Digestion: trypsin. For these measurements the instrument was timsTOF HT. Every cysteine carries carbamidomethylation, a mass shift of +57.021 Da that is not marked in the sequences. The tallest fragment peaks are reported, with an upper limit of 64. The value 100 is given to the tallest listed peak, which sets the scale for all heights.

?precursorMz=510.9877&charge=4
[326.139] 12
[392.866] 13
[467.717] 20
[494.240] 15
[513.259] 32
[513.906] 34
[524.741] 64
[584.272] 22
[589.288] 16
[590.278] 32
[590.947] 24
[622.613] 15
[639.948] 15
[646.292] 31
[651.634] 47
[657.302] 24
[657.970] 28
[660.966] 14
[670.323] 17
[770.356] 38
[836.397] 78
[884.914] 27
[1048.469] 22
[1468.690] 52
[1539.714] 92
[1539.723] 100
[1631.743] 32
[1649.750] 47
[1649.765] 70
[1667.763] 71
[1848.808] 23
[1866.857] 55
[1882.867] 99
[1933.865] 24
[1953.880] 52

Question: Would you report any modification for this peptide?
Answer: Nope.

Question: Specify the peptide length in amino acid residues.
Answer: Length: 17 residues.

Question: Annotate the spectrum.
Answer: 392.866 is y9(3+), 513.259 is y4, 513.906 is y12(3+), 524.741 is y8(2+), 590.278 is y14(3+), 657.302 is y16(3+), 670.323 is y10(2+), 770.356 is y12(2+), 836.397 is y6, 884.914 is y14(2+), 1048.469 is y8, 1468.690 is y11, 1539.714 is y12, 1649.750 is y13-H2O, 1667.763 is y13, 1848.808 is b16-H2O, 1882.867 is y15

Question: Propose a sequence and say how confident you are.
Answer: ASNTQAEYKPDWHHSNR
Estimated confidence: secure

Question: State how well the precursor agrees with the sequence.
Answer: Calculated m/z 510.9872 implies an error of +0.9 ppm.